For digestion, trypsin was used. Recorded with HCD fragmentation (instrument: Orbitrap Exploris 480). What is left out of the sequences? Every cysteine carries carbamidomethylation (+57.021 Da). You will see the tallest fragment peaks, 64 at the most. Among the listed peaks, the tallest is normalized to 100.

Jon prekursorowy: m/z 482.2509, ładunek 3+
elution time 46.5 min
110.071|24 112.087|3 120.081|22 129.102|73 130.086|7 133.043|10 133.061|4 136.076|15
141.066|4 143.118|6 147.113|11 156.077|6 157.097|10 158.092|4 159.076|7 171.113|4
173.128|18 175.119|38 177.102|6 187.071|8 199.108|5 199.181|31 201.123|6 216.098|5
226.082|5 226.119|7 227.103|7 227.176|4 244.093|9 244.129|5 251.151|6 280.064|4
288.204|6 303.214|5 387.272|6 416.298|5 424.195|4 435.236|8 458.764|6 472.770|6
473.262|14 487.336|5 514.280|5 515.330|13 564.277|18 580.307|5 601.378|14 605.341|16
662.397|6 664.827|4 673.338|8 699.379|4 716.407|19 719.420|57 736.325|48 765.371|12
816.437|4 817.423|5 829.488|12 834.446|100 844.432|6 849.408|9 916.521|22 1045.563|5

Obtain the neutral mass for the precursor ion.
The calculation (m/z − 1.00728) × 3 returns 1443.731 Da.

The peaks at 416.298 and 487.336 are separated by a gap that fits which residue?
With a residue mass of 71.037, alanine (A) matches the gap of 71.038.

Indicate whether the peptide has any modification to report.
None.

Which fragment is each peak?
| m/z | ion |
|---|---|
| 175.12 | y1 +R |
| 303.21 | y2 +K |
| 416.30 | y3 +L |
| 487.34 | y4 +A |
| 601.38 | y5 +N |
| 716.41 | y6 +D |
| 829.49 | y7 +L |
| 916.52 | y8 +S |
| 458.76 | y8 2+ |
| 1045.56 | y9 +E |
| 580.31 | y10 2+ +N |
| 673.34 | y12 2+ +GE |
| 157.10 | b2 +VG |
| 158.09 | y1-NH3 |
| 699.38 | y6-NH3 |
| 514.28 | y9-H2O 2+ |
| 664.83 | y12-NH3 2+ |
| 129.10 | a2 |
| 112.09 | Imm-R-NH3 |

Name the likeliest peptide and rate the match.
VGENESLDNALKR
ID confidence: confident, 99%
Probably mixed in: KDGFQVLR/2 at m/z 481.77, with b2 244.13, y2 288.20, y3 387.27, y4 515.33, y5 662.40, y6 719.42, y7 834.45